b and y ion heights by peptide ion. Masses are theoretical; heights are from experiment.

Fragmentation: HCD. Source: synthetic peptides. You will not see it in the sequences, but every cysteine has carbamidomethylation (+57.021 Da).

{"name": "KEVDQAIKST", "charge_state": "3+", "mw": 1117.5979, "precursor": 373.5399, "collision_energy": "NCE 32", "ions": {"120.066": [44, "y1"], "207.098": [8, "y2"], "258.145": [22, "b2"], "335.193": [100, "y3"], "357.213": [49, "b3"], "431.237": [8, "y8 2+"], "448.277": [36, "y4"], "472.240": [59, "b4"], "600.299": [15, "b5"]}}

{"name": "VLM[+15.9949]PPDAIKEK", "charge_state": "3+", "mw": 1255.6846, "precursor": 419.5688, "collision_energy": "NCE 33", "ions": {"147.113": [21, "y1"], "202.629": [1, "y3 2+"], "213.160": [34, "b2"], "259.171": [1, "y4 2+"], "276.155": [17, "y2"], "294.689": [6, "y5 2+"], "352.203": [1, "y6 2+"], "360.195": [7, "b3"], "400.729": [38, "y7 2+"], "404.250": [27, "y3"], "449.256": [100, "y8 2+"], "457.248": [1, "b4"], "491.276": [11, "b9 2+"], "517.334": [9, "y4"], "522.773": [8, "y9 2+"], "554.301": [1, "b5"], "579.315": [1, "y10 2+"], "588.372": [16, "y5"], "703.398": [16, "y6"], "800.451": [60, "y7"], "897.504": [31, "y8"]}}

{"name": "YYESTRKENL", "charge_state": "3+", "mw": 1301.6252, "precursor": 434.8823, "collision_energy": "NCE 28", "ions": {"132.102": [16, "y1"], "246.145": [9, "y2"], "327.134": [4, "b2"], "375.187": [2, "y3"], "380.719": [2, "y6 2+"], "424.235": [35, "y7 2+"], "488.757": [60, "y8 2+"], "503.282": [4, "y4"], "570.288": [100, "y9 2+"], "659.383": [5, "y5"], "760.431": [13, "y6"], "847.463": [92, "y7"], "976.506": [34, "y8"]}}

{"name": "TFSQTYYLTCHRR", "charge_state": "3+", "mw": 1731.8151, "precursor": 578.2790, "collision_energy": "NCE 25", "ions": {"175.119": [2, "y1"], "249.123": [12, "b2"], "336.155": [3, "b3"], "503.256": [3, "y7 2+"], "584.788": [3, "y8 2+"], "635.311": [11, "y9 2+"], "699.341": [10, "y10 2+"], "742.857": [100, "y11 2+"], "816.391": [6, "y12 2+"]}}